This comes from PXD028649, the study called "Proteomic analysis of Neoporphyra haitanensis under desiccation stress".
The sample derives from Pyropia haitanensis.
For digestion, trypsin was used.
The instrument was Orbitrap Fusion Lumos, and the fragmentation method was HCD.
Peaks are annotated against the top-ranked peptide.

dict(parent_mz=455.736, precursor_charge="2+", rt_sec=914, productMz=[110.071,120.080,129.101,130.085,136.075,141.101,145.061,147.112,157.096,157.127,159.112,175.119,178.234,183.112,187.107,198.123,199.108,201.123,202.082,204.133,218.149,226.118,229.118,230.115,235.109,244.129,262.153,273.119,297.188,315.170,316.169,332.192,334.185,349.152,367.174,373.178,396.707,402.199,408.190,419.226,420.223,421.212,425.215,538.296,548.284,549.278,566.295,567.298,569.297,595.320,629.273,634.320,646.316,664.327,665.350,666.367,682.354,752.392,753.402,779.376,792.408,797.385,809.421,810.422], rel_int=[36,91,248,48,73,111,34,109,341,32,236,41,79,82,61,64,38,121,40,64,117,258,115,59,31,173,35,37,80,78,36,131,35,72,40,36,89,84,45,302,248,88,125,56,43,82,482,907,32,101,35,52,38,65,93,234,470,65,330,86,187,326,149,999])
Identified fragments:
y1: 175.119
y2: 262.153
y3: 425.215
y4: 538.296
y5: 595.320
y6: 682.354
y7: 797.385
b2: 229.118
b4: 373.178
y3-NH3: 408.190
y7-H2O: 779.376
a2: 201.123
imm Y: 136.075
Sequence: LDSGLYSR
ID confidence: 0.99
Theoretical neutral mass: 909.4556 Da; Bond coverage: 7 of 7; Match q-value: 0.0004; Observed mass: 909.457 Da
Probable co-eluting peptide: VGSVFSNAK/2 at m/z 454.75, with y1 147.112, b2 157.096, y2 218.149, b3 244.129, y3 332.192, y4 419.226, y5 566.295, y7 752.392, y8 809.421